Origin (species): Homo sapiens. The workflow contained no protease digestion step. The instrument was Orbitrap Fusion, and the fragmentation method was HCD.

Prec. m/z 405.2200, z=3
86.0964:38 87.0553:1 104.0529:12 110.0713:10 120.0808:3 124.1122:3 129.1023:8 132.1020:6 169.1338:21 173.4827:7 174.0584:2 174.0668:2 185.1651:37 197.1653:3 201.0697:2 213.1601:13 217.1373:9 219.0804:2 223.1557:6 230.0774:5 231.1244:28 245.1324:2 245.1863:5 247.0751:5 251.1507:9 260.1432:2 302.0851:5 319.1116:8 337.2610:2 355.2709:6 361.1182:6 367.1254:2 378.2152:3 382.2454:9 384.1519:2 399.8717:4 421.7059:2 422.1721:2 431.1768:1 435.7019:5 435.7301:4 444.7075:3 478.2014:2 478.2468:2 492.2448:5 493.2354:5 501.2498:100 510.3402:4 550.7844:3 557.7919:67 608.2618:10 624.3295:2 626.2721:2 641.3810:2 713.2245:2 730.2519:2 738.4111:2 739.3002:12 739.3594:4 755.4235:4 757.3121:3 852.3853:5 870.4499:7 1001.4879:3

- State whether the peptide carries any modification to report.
  No, nothing to report.

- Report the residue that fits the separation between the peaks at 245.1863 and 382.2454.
  The difference is 137.0591, which corresponds to histidine (H), residue mass 137.0589.

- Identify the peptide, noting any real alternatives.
  VLMDNMKHLL
Estimated probability: 99%

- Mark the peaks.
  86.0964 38 imm L/I
87.0553 1 imm N
104.0529 12 imm M
110.0713 10 imm H
120.0808 3 unassigned
124.1122 3 unassigned
129.1023 8 unassigned
132.1020 6 y1
169.1338 21 unassigned
173.4827 7 unassigned
174.0584 2 unassigned
174.0668 2 unassigned
185.1651 37 a2
197.1653 3 unassigned
201.0697 2 unassigned
213.1601 13 b2
217.1373 9 int(LM-28)
219.0804 2 int(MD-28)
223.1557 6 int(HL-28)
230.0774 5 int(DN)
231.1244 28 unassigned
245.1324 2 int(LM)
245.1863 5 y2
247.0751 5 int(MD)
251.1507 9 int(HL)
260.1432 2 int(MK)
302.0851 5 unassigned
319.1116 8 unassigned
337.2610 2 unassigned
355.2709 6 unassigned
361.1182 6 int(MDN)
367.1254 2 unassigned
378.2152 3 y6^2+
382.2454 9 y3
384.1519 2 unassigned
399.8717 4 unassigned
421.7059 2 unassigned
422.1721 2 unassigned
431.1768 1 unassigned
435.7019 5 unassigned
435.7301 4 y7^2+
444.7075 3 unassigned
478.2014 2 unassigned
478.2468 2 unassigned
492.2448 5 y8-18^2+
493.2354 5 unassigned
501.2498 100 y8^2+
510.3402 4 y4
550.7844 3 unassigned
557.7919 67 y9^2+
608.2618 10 unassigned
624.3295 2 unassigned
626.2721 2 unassigned
641.3810 2 y5
713.2245 2 unassigned
730.2519 2 unassigned
738.4111 2 unassigned
739.3002 12 unassigned
739.3594 4 unassigned
755.4235 4 y6
757.3121 3 unassigned
852.3853 5 unassigned
870.4499 7 y7
1001.4879 3 y8